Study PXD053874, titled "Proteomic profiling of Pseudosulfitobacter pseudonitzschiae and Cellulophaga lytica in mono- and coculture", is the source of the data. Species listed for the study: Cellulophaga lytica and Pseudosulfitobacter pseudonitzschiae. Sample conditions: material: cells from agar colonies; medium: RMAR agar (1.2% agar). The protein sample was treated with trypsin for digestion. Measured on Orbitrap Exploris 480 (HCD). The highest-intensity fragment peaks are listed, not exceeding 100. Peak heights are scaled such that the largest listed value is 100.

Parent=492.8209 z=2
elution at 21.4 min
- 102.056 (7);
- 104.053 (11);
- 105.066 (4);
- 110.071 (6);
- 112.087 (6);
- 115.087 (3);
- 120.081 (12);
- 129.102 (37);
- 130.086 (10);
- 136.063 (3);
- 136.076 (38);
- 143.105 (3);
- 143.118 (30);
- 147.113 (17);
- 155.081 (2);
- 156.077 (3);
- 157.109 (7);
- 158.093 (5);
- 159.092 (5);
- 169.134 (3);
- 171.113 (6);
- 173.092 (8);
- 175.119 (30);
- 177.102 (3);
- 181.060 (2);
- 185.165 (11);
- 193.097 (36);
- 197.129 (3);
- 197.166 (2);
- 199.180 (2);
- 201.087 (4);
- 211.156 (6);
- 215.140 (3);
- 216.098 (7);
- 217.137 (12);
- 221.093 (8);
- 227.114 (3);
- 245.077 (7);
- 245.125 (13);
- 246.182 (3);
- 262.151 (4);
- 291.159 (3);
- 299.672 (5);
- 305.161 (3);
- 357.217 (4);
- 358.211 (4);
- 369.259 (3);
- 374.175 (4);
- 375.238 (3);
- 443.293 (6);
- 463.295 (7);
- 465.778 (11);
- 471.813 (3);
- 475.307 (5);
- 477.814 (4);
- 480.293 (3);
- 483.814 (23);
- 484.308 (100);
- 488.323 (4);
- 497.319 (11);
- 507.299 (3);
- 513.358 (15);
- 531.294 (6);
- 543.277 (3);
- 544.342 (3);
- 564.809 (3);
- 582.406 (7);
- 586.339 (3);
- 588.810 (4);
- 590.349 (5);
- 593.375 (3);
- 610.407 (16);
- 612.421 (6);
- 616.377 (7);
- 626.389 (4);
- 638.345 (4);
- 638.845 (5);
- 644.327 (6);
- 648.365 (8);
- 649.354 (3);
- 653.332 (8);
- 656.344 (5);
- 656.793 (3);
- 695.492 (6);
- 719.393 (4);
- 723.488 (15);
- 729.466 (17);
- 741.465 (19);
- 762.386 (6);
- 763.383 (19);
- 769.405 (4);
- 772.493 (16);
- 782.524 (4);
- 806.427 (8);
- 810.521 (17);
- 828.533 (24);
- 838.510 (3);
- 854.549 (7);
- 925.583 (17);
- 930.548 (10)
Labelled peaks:
175.119	y1 +R
262.151	y2 +S
375.238	y3 +L
488.323	y4 +I
616.377	y5 +Q
729.466	y6 +L
828.533	y7 +V
369.259	b3 +RVL
497.319	b4 +Q
610.407	b5 +I
723.488	b6 +L
810.521	b7 +S
157.109	y1-H2O
158.093	y1-NH3
245.125	y2-NH3
358.211	y3-NH3
480.293	b4-NH3
593.375	b5-NH3
582.406	a5
695.492	a6
782.524	a7
483.814	precursor-H2O^2+
484.308	precursor-NH3^2+
112.087	R-NH3 immonium
First choice: RVLQILSR [99%]
Calculated mass: 983.6240 Da
Explained intensity: 36%
Cleavages seen: 7 of 7
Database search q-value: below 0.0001
Protein match: Chaperone protein ClpB (clpB, F0R9X4)
Residues: 187-194
Taxon: Cellulophaga lytica
Precursor neutral mass: 983.627 Da